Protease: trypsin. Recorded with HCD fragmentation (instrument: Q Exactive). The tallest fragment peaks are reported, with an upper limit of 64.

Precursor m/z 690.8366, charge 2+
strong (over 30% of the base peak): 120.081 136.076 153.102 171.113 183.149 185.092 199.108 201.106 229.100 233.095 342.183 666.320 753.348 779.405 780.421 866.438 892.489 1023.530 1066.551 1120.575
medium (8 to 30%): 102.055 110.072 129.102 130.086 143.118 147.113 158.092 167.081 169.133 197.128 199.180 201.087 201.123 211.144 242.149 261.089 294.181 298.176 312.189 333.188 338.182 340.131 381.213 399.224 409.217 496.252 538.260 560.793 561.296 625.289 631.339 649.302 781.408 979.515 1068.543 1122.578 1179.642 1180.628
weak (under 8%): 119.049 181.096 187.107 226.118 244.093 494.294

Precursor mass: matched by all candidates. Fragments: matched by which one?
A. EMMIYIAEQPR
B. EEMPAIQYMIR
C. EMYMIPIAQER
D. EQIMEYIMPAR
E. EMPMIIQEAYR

It's E: EMPMIIQEAYR. b and y ion matches: 3 for A, 1 for B, 3 for C, 0 for D and 10 for E.

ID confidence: very strong
Matched peaks: {"779.405": "y6", "892.489": "y7", "1120.575": "y9", "666.320": "y5", "1023.530": "y8", "233.095": "a2", "342.183": "internal PMI", "136.076": "Y immonium", "340.131": "b3-H2O", "409.217": "y3", "538.260": "y4", "261.089": "b2", "102.055": "a1", "338.182": "y2", "561.296": "y9 2+ isotope", "158.092": "y1-NH3", "560.793": "y9 2+"}